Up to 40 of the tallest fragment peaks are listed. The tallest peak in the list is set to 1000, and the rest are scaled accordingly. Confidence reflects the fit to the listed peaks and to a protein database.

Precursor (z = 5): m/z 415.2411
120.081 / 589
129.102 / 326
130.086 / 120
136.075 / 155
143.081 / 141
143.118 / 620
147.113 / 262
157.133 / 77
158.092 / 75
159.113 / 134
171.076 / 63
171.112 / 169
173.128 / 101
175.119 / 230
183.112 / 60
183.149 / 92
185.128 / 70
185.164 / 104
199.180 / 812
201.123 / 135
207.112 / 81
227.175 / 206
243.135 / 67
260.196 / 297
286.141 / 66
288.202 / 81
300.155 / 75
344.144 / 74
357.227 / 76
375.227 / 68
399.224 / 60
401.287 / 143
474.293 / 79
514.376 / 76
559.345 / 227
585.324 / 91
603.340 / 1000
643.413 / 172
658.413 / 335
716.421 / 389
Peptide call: VVRFLSPPALQGYVAWLR
Estimated confidence: 0.45
Other possibilities: none close
What each peak is:
y1: 175.119
y2: 288.202
y3: 474.293
y1-NH3: 158.092
immonium F: 120.081
immonium Y: 136.075

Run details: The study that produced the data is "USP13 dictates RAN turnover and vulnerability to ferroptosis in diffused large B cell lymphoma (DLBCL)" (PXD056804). Sample species: Homo sapiens. Recorded for this sample: strain: HEK293T; material: cells; genotype: empty vector; medium: DMEM with 10% fetal bovine serum; time: 48 h after transfection. The peptides result from digestion with trypsin. Instrument: Q Exactive (fragmentation by HCD).